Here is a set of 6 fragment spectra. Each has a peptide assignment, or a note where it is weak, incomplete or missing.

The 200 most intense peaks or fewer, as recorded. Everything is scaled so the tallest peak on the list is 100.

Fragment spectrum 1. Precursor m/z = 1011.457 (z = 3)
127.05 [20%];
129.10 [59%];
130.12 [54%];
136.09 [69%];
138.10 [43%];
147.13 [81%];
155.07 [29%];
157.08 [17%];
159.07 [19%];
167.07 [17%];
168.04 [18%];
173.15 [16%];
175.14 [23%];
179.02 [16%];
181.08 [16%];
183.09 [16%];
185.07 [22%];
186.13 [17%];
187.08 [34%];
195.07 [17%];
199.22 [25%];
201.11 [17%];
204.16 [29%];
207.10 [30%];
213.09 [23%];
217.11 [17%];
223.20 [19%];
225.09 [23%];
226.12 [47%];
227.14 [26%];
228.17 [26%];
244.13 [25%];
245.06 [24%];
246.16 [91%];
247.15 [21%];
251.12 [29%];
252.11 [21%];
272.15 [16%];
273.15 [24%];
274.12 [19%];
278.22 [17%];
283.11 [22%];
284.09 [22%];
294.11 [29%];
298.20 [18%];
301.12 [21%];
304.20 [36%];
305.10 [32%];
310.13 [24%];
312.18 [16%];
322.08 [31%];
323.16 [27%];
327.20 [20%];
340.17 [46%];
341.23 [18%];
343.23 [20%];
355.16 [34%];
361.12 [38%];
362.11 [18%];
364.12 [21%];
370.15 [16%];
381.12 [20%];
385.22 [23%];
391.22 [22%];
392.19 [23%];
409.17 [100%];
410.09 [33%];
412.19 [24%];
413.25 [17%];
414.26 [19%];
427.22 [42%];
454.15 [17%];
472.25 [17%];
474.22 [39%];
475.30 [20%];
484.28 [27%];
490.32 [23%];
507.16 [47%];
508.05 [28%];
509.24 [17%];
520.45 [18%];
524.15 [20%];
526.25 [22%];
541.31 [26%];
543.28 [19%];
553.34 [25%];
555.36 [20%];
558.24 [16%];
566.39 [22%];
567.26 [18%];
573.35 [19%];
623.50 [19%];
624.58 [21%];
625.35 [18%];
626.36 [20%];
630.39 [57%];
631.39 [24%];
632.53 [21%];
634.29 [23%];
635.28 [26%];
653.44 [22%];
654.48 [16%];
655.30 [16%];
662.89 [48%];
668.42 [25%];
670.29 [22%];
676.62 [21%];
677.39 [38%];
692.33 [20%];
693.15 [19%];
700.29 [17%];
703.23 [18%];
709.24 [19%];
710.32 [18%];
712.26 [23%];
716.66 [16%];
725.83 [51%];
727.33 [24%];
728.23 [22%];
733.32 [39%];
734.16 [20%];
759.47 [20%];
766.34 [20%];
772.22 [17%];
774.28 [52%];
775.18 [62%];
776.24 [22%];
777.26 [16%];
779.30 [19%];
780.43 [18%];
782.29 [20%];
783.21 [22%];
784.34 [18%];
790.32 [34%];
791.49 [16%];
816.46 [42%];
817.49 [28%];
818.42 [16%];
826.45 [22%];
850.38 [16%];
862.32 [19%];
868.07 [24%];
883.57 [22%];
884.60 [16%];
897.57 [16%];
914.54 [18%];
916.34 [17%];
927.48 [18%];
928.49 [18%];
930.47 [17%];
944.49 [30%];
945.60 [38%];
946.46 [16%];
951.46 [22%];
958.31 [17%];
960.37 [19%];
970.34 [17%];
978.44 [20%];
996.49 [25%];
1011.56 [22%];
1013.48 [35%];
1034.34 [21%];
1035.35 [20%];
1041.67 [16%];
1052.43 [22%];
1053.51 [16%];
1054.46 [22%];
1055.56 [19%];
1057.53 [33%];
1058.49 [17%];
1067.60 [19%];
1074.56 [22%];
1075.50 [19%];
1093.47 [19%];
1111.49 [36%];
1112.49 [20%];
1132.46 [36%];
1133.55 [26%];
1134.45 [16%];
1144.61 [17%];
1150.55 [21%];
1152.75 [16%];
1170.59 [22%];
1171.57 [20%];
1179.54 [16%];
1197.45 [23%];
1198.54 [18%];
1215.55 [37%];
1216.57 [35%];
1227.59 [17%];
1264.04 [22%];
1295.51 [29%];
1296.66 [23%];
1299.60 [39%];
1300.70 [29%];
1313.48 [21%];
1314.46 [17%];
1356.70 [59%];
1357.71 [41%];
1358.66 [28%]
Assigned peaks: 147.13 (y1 +K); 246.16 (y2 +V); 361.12 (y3 +D); 474.22 (y4 +L); 573.35 (y5 +V); 630.39 (y6 +G); 759.47 (y7 +E); 816.46 (y8 +G); 945.60 (y9 +E); 1074.56 (y10 +E); 1299.60 (y12 +PQ); 1356.70 (y13 +G); 775.18 (y21 3+); 944.49 (y26 3+); 340.17 (b3 +DSH); 427.22 (b4 +S); 524.15 (b5 +P); 1313.48 (b12); 725.83 (b13 2+ +H); 782.29 (b14 2+ +L); 129.10 (y1-H2O); 343.23 (y3-H2O); 555.36 (y5-H2O); 927.48 (y9-H2O); 928.49 (y9-NH3); 185.07 (b2-H2O); 322.08 (b3-H2O); 635.28 (b6-H2O); 779.30 (b8-H3PO4); 960.37 (b9-H2O); 1052.43 (b11-H3PO4); 1215.55 (b12-H3PO4); 1295.51 (b12-H2O); 733.32 (b14-H3PO4 2+); 312.18 (a3); 136.09 (imm Y); 631.39 (y6 iso1); 817.49 (y8 iso1); 946.46 (y9 iso1); 1053.51 (b11-H3PO4 iso1); 1075.50 (y10 iso1); 1216.57 (b12-H3PO4 iso1); 1296.66 (b12-H2O iso1); 1300.70 (y12 iso1); 1314.46 (b12 iso1); 1357.71 (y13 iso1)
Match: DSHSPEGS[Phospho]TATYHLLGPQEEGEGVLDVK (possible, 55%); or DSHSPEGST[Phospho]ATYHLLGPQEEGEGVLDVK (unlikely, 30%); or DSHSPEGSTAT[Phospho]YHLLGPQEEGEGVLDVK (unlikely, 10%)
Localization is not certain.

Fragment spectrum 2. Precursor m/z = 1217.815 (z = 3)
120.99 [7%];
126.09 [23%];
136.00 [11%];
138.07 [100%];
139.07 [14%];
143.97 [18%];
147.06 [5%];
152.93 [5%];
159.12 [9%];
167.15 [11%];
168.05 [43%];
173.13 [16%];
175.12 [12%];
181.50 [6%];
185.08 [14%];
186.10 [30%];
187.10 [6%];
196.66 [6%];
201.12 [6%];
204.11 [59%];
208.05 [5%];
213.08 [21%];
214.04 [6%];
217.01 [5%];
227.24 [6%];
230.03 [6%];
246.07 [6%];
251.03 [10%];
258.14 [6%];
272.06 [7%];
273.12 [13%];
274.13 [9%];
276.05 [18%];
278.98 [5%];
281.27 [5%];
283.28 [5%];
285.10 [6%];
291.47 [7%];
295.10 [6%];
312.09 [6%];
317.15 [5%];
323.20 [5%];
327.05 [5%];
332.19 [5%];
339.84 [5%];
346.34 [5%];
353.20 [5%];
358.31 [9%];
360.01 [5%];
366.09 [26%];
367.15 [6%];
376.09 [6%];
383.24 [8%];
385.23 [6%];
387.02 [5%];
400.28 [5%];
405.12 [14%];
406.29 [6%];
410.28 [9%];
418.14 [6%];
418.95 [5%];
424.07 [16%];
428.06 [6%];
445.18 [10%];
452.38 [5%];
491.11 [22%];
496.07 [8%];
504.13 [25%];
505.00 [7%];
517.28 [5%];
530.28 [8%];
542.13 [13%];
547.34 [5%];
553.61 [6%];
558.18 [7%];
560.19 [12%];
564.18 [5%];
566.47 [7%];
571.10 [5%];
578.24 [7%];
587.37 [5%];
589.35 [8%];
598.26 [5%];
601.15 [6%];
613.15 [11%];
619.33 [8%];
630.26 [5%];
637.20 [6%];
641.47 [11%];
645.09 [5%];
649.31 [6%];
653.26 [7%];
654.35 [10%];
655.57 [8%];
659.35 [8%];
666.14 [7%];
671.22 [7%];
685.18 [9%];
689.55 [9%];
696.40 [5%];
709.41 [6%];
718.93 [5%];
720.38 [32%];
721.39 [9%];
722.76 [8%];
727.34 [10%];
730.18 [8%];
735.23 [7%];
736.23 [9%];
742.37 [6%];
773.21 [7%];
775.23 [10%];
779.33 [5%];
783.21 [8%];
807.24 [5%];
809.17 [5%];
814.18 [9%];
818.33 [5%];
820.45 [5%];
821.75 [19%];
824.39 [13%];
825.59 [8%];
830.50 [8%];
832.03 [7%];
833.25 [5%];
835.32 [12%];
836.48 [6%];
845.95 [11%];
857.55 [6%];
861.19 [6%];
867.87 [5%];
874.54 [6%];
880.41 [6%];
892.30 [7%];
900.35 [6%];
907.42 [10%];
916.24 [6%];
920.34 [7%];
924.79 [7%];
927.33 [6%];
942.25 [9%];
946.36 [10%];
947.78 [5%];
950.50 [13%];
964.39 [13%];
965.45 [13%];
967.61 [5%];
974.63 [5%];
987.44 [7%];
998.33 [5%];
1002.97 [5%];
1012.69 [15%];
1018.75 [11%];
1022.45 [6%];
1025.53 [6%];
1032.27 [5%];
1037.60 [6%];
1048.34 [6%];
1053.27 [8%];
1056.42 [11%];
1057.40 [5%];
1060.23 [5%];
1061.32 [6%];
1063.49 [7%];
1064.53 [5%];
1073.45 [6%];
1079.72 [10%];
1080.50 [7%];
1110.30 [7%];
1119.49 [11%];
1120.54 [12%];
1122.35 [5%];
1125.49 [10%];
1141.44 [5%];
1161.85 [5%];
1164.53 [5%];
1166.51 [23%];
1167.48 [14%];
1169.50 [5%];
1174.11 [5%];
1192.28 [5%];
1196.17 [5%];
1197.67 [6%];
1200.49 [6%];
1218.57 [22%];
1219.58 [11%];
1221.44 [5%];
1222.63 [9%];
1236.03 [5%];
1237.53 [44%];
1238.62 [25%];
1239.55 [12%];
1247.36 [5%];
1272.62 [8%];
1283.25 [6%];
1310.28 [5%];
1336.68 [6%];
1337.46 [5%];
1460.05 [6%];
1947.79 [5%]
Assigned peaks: none
Match: none found

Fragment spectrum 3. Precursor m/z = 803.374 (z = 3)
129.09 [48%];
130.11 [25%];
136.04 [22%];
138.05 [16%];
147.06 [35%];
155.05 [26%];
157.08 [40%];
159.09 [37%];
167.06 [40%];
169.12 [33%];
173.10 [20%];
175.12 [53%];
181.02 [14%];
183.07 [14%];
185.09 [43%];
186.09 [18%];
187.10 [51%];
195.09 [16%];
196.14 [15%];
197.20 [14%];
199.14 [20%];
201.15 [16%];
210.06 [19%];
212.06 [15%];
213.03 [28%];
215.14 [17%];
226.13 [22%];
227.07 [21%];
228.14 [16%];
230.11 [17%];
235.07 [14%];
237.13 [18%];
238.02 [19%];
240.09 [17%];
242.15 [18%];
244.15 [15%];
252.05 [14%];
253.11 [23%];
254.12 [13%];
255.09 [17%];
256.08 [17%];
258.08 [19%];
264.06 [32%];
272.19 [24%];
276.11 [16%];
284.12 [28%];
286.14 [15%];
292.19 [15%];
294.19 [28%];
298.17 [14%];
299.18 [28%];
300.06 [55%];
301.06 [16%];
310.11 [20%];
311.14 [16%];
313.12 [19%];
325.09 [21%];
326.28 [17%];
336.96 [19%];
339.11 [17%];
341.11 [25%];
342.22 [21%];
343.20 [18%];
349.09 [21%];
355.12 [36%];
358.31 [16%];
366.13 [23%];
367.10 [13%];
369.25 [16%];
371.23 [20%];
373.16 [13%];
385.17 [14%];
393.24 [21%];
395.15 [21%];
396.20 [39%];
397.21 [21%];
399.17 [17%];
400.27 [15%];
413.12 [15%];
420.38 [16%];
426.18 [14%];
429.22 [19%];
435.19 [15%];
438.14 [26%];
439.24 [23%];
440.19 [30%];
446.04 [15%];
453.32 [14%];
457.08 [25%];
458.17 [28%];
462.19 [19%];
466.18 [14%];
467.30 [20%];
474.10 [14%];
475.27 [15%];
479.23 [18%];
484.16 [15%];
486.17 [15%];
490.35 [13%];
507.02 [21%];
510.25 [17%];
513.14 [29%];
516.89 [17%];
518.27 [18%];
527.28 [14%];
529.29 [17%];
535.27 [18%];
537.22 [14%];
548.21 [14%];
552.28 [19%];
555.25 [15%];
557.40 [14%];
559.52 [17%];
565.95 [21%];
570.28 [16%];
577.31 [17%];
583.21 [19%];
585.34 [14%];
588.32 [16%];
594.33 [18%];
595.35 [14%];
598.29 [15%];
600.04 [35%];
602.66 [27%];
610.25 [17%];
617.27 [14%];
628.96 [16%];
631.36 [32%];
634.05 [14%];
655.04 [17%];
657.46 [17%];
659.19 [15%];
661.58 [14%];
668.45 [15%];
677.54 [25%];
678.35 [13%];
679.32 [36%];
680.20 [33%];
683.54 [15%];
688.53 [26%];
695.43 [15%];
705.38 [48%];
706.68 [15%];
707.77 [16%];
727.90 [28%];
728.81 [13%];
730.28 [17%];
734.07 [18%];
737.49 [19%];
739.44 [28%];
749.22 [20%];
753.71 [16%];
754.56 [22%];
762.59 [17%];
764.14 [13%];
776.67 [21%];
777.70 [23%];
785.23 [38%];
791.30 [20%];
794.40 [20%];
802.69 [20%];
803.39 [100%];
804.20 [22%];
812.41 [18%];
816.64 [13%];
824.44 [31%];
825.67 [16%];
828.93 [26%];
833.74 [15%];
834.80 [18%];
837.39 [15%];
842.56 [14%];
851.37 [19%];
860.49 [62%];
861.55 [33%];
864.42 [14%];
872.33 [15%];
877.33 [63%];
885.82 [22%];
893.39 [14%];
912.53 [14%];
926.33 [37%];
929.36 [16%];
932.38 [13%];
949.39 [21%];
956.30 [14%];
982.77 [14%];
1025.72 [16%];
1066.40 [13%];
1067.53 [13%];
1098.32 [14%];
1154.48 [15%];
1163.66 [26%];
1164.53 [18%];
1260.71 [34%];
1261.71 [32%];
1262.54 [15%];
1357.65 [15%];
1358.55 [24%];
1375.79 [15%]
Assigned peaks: none
Match: no reliable match

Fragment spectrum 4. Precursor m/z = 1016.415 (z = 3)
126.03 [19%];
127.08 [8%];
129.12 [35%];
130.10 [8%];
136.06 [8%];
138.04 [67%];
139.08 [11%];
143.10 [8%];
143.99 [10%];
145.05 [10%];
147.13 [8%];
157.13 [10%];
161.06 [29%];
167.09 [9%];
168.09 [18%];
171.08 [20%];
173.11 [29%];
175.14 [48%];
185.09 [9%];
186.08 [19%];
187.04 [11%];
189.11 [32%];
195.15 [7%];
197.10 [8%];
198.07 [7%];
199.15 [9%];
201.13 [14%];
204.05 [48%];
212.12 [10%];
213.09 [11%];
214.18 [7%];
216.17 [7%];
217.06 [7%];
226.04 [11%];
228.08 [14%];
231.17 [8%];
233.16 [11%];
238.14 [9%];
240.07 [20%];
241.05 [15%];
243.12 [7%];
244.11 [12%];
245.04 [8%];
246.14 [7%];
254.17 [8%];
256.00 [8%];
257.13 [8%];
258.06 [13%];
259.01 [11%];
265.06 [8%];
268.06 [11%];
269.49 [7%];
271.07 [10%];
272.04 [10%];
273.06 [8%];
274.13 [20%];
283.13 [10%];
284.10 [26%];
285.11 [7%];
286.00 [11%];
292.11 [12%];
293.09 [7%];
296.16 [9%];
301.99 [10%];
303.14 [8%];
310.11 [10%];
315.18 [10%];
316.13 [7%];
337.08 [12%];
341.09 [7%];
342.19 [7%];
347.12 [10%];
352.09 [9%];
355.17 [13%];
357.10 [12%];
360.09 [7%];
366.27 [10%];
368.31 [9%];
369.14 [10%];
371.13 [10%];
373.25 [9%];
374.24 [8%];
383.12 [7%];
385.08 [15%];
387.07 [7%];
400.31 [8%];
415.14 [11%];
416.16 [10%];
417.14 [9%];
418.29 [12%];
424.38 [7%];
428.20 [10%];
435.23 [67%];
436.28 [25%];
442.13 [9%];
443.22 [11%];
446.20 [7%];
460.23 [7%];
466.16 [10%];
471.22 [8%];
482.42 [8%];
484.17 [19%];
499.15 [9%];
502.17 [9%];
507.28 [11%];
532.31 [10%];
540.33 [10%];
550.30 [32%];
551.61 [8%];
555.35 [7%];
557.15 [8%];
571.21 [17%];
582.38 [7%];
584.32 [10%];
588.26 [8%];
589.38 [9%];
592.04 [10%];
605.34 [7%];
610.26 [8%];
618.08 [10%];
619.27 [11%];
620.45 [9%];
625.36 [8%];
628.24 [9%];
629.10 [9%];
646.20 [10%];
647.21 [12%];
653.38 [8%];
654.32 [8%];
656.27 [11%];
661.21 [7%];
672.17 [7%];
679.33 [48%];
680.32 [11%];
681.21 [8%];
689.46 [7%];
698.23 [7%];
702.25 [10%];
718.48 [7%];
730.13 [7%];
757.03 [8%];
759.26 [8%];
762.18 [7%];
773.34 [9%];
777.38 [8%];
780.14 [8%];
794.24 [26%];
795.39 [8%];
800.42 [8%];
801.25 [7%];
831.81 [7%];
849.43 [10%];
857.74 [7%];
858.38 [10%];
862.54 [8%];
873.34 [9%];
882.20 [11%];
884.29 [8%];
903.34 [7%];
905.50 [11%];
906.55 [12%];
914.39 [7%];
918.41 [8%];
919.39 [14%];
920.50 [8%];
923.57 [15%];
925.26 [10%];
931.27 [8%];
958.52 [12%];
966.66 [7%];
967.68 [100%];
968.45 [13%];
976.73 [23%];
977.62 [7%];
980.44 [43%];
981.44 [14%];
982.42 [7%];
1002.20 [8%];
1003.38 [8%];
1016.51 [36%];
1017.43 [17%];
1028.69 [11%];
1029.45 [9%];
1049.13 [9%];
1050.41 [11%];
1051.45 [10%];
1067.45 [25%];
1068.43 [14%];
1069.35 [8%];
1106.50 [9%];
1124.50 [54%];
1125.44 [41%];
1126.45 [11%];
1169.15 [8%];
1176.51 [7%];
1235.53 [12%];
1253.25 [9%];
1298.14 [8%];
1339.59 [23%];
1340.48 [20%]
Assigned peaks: none
Match: none found

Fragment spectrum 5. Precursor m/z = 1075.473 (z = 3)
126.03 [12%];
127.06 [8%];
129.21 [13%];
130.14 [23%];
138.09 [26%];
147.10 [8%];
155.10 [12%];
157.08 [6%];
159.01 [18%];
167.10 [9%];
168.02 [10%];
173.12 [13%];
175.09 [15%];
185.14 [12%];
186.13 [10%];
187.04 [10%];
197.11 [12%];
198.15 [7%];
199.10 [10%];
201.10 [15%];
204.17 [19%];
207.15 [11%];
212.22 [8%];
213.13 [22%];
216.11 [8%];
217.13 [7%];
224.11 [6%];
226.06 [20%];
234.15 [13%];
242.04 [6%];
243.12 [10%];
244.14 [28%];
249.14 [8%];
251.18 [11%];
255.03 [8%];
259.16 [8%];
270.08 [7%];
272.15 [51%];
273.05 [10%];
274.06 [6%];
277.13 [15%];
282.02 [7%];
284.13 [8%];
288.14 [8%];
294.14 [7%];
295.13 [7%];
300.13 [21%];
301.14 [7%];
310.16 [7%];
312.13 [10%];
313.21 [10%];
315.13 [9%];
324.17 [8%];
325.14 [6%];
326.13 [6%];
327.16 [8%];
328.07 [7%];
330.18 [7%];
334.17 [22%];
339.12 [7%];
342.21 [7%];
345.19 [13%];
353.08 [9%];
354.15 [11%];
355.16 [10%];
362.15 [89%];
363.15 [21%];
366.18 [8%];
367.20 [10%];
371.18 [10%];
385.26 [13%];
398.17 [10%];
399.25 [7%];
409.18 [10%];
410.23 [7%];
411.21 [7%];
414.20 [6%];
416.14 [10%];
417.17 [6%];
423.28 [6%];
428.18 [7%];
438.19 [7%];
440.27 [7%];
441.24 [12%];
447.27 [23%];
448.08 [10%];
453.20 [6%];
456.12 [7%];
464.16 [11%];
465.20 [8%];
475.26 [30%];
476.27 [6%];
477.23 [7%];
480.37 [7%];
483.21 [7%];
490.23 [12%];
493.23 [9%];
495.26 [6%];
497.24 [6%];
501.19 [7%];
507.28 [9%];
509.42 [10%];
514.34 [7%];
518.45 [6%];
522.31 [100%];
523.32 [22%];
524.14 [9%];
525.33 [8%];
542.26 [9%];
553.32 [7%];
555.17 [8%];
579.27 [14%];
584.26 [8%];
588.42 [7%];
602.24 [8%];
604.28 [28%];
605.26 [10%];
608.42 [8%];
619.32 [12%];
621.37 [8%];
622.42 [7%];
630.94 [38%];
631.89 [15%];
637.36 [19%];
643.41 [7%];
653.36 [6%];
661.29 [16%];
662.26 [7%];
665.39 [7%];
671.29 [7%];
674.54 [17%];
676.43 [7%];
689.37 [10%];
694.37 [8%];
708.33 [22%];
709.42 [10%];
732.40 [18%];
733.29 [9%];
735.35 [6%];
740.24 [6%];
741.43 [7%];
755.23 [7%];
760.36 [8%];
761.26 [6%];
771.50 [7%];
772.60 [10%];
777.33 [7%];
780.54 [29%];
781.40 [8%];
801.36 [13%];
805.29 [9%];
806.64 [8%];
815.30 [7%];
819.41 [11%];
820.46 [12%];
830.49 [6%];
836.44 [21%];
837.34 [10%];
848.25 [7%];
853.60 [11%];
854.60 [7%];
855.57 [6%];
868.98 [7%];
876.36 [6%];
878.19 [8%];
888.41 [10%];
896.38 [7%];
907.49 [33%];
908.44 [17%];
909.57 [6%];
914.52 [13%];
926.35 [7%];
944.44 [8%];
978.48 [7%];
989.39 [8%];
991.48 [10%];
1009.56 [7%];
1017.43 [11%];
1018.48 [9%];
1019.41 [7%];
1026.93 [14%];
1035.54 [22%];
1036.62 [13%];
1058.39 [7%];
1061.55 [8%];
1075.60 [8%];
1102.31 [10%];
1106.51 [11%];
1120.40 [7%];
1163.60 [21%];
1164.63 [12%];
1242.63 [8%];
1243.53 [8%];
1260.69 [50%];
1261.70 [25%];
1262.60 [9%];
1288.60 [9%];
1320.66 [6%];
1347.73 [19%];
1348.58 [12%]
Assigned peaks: 175.09 (y1 +R); 272.15 (y2 +P); 385.26 (y3 +L); 522.31 (y4 +H); 637.36 (y5 +D); 708.33 (y6 +A); 836.44 (y7 +Q); 907.49 (y8 +A); 1035.54 (y9 +Q); 1106.51 (y10 +A); 1163.60 (y11 +G); 1260.69 (y12 +P); 630.94 (y12 2+); 1347.73 (y13 +S); 780.54 (y15 2+ +PD); 244.14 (b3 +GGE); 315.13 (b4 +A); 416.14 (b5 +T); 602.24 (b6 +W); 689.37 (b7 +S); 157.08 (y1-H2O); 819.41 (y7-NH3); 1242.63 (y12-H2O); 1009.56 (y19-H3PO4 2+); 226.06 (b3-H2O); 398.17 (b5-H2O); 584.26 (b6-H2O); 671.29 (b7-H2O); 815.30 (b9-H2O); 216.11 (a3); 159.01 (imm W); 523.32 (y4 iso1); 709.42 (y6 iso1); 837.34 (y7 iso1); 908.44 (y8 iso1); 1036.62 (y9 iso1); 1164.63 (y11 iso1); 1261.70 (y12 iso1); 1348.58 (y13 iso1)
Match: GGEATWSGSEFEIS[Phospho]FPDSPGAQAQADHLPR (likely, 70%); or GGEATWSGS[Phospho]EFEISFPDSPGAQAQADHLPR (unlikely, 20%); or GGEATWS[Phospho]GSEFEISFPDSPGAQAQADHLPR (unlikely, 5%)
Localization is not certain.

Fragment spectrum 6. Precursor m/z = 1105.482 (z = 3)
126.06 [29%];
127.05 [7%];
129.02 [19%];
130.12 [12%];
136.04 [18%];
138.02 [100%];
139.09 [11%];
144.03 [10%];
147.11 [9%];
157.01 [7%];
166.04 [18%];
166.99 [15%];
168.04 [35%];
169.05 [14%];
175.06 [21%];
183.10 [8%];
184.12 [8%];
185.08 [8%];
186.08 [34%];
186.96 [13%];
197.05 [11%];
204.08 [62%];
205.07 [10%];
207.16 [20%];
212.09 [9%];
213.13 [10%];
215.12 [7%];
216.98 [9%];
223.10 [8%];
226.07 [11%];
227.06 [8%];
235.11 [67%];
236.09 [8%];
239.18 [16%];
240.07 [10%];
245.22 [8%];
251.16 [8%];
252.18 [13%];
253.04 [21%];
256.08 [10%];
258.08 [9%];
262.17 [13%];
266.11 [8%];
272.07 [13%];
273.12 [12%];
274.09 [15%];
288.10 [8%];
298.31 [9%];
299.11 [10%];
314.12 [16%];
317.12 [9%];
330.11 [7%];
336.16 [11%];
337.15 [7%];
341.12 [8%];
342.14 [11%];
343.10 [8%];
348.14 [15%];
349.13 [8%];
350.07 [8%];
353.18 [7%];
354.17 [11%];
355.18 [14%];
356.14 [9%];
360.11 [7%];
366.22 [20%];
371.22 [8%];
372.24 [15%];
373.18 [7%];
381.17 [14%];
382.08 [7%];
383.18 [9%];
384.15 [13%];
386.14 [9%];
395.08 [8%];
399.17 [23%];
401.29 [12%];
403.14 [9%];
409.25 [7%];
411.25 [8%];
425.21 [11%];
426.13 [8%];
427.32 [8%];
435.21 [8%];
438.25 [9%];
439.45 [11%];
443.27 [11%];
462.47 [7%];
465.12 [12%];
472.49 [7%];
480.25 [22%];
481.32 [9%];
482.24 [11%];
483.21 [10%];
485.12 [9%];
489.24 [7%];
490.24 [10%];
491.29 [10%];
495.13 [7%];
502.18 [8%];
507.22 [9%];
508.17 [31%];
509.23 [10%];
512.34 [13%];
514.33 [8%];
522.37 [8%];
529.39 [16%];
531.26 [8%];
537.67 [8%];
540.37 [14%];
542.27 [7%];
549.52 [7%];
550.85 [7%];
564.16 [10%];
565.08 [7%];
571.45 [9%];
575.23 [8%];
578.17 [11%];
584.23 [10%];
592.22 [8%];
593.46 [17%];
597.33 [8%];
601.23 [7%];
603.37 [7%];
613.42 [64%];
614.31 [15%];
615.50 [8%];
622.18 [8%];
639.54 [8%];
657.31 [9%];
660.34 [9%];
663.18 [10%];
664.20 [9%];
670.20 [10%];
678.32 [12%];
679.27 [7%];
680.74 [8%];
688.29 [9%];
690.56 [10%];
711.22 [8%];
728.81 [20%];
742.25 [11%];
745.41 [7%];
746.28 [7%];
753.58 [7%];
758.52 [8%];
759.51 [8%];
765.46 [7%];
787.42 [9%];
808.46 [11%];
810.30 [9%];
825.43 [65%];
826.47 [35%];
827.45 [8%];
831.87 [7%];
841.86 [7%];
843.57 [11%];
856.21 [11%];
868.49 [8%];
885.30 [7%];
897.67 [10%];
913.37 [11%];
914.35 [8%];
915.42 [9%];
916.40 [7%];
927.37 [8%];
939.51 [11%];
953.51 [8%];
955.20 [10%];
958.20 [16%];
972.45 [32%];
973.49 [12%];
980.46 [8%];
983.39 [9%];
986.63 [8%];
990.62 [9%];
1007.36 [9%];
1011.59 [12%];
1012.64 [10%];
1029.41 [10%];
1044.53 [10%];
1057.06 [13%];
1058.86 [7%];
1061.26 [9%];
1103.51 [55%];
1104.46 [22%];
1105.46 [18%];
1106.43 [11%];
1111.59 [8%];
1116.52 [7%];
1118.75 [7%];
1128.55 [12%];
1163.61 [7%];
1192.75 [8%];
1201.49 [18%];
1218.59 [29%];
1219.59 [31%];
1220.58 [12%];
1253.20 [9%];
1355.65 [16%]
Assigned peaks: 175.06 (y1 +R); 262.17 (y2 +S); 399.17 (y3 +H); 512.34 (y4 +I); 613.42 (y5 +T); 825.43 (y7 +PD); 972.45 (y8 +F); 1218.59 (y10 +DM); 1355.65 (y11 +H); 958.20 (y16 2+); 274.09 (b3 +ASD); 371.22 (b4 +P); 186.08 (b4 2+); 508.17 (b5 +H); 678.32 (b7 +LG); 980.46 (b18 2+); 1201.49 (y10-NH3); 1219.59 (y21-H3PO4 2+); 256.08 (b3-H2O); 353.18 (b4-H2O); 490.24 (b5-H2O); 603.37 (b6-H2O); 660.34 (b7-H2O); 509.23 (b5 iso1); 614.31 (y5 iso1); 826.47 (y7 iso1); 973.49 (y8 iso1)
Match: ASDPHLGTLS[Phospho]PEDSELETHDMFPDTIHSR (likely, 80%); or ASDPHLGT[Phospho]LSPEDSELETHDMFPDTIHSR (unlikely, 15%)
Localization is not certain.

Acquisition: In terms of species, the sample is from Mus musculus. Note that the instrument was Orbitrap Fusion Lumos. Fragments were measured at unit resolution, so match them within 0.5 m/z.